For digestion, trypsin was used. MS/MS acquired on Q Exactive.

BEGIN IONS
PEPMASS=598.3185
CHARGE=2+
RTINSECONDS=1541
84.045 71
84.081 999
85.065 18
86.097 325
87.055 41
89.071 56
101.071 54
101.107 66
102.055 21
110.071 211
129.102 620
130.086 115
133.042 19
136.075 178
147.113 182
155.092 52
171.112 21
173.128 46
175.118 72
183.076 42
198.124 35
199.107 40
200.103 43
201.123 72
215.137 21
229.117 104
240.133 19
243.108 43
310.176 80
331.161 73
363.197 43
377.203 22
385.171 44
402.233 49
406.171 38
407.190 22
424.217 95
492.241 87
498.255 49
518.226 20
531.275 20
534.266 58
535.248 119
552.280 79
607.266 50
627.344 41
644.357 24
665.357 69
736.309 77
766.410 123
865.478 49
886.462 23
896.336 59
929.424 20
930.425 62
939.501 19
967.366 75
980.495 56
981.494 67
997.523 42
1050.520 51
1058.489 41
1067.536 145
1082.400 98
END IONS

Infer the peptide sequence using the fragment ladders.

The precursor sits at m/z 598.3185 with charge 2+, so the neutral mass is 1194.622 Da.

From the C-terminus, the y series, with water plus one proton (19.018) as its origin:
y1 147.113: +128.095 = K
y2 310.176: +163.063 = Y
y3 424.217: +114.041 = N
y4 552.280: +128.063 = Q
y5 665.357: +113.077 = L/I
y6 766.410: +101.053 = T
y7 865.478: +99.068 = V
y8 980.495: +115.017 = D
y9 1067.536: +87.041 = S
Remainder from the last y ion to MH+: 128.09 = K

b series, read from the N-terminus, starting from a proton (1.007):
b? 331.161: +330.154 = residues not identified by this step
b? 531.275: +200.114 = a gap (could be L/I + S, or T + V, in either order)
b? 644.357: +113.082 = L/I
b? 886.462: +242.105 = a gap (could be N + Q, in either order)
Remainder from the last b ion to MH+ minus water: 291.16 = a gap (could be K + Y, in either order)

Record: peptide KSDVTIQNYK, matched; mass 1194.624 Da, calculated. Telling L from I takes more than these masses.

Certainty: confident
Identified fragments: 84.045 Q-NH3 immonium | 84.081 K-NH3 immonium | 86.097 L/I immonium | 87.055 N immonium | 101.071 Q immonium | 101.107 a1 | 129.102 y1-H2O | 130.086 y1-NH3 | 136.075 Y immonium | 147.113 y1 | 198.124 b2-H2O | 199.107 b2-NH3 | 310.176 y2 | 331.161 b3 | 406.171 int QNY | 407.190 y3-NH3 | 424.217 y3 | 531.275 b5 | 534.266 y9 2+ | 535.248 y4-NH3 | 552.280 y4 | 627.344 b6-NH3 | 644.357 b6 | 665.357 y5 | 766.410 y6 | 865.478 y7 | 886.462 b8 | 980.495 y8 | 981.494 y8 13C | 1050.520 y9-NH3 | 1067.536 y9